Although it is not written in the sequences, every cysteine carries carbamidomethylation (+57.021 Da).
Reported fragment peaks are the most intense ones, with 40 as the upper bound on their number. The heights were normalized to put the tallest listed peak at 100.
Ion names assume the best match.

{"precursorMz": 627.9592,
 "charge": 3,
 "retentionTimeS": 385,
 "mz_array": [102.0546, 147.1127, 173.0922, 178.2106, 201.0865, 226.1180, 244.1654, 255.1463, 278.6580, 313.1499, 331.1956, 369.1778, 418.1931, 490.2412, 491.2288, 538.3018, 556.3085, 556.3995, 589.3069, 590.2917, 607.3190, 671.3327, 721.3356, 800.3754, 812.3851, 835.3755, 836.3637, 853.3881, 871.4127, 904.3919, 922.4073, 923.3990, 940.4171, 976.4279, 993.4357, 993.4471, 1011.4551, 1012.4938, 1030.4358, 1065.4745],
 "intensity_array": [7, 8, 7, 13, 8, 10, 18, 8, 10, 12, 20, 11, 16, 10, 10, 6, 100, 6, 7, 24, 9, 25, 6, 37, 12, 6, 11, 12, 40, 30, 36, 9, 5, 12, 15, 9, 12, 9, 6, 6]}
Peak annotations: y(1) 147.1127 | y(2) 244.1654 | y(3) 331.1956 | y(5) 556.3085 | y(5)(2+) 278.6580 | y(6) 671.3327 | y(7) 800.3754 | y(8) 871.4127 | b(5) 607.3190 | b(7) 853.3881 | b(8) 940.4171 | b(9) 1011.4551 | y(5)-H2O 538.3018 | b(4)-H2O 490.2412 | b(4)-NH3 491.2288 | b(5)-H2O 589.3069 | b(5)-NH3 590.2917 | b(6)-NH3 721.3356 | b(7)-H2O 835.3755 | b(7)-NH3 836.3637 | b(7)-H2O(2+) 418.1931 | b(8)-H2O 922.4073 | b(8)-NH3 923.3990 | b(9)-H2O 993.4471 | b(10)-NH3 1065.4745 | AE-CO internal 173.0922 | AE internal 201.0865 | PQ internal 226.1180 | PQS internal 313.1499 | imm(E) 102.0546
Leading candidate: QLEHVMDSAAEDPQSPK, probability 0.99
PTMs: none
Formula: C78H124N22O30S
Calculated monoisotopic mass: 1880.8574 Da
Explained intensity: 80%
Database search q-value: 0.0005
Neutral mass: 1880.856 Da
Residues the ladder does not order: Q1-V5, M6-D7, P13-Q14

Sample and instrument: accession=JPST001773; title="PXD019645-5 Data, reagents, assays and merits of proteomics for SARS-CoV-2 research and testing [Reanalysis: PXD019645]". Digestion: trypsin. Instrument = Orbitrap Fusion Lumos.